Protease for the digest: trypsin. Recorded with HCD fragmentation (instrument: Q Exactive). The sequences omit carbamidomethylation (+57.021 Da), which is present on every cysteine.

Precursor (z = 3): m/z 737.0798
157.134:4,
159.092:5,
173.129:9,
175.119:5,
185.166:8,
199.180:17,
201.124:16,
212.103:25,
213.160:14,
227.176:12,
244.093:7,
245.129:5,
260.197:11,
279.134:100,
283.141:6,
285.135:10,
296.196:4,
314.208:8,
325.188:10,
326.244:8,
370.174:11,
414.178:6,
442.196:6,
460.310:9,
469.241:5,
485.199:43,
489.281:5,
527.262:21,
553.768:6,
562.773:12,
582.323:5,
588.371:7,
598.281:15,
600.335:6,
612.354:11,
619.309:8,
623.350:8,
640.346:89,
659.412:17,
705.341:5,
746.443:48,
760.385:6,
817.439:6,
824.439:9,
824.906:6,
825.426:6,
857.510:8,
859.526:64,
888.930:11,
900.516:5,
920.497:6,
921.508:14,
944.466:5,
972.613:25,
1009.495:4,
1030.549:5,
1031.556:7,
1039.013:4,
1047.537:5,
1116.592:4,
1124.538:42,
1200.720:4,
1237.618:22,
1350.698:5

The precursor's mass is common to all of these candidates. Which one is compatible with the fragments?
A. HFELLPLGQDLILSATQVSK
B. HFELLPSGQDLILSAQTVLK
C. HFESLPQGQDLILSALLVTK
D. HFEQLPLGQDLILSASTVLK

B = HFELLPSGQDLILSAQTVLK.

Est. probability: 0.99
Ions assigned:
  173.129 int(LS-CO)
  185.166 int(VL-CO)
  199.180 int(LL-CO)
  201.124 int(LS)
  213.160 int(VL)
  227.176 int(LL)
  244.093 int(QD)
  260.197 y2
  285.135 b2
  296.196 int(ILS-H2O)
  314.208 int(ILS)
  370.174 int(PSGQ)
  414.178 b3
  460.310 y4
  485.199 int(PSGQD)
  527.262 b4
  553.768 b10-H2O^2
  562.773 b10^2
  588.371 y5
  598.281 int(PSGQDL)
  612.354 a5
  619.309 b11^2
  640.346 b5
  659.412 y6
  746.443 y7
  824.439 b7
  859.526 y8
  972.613 y9
  1124.538 b10
  1200.720 y11
  1237.618 b11
  1350.698 b12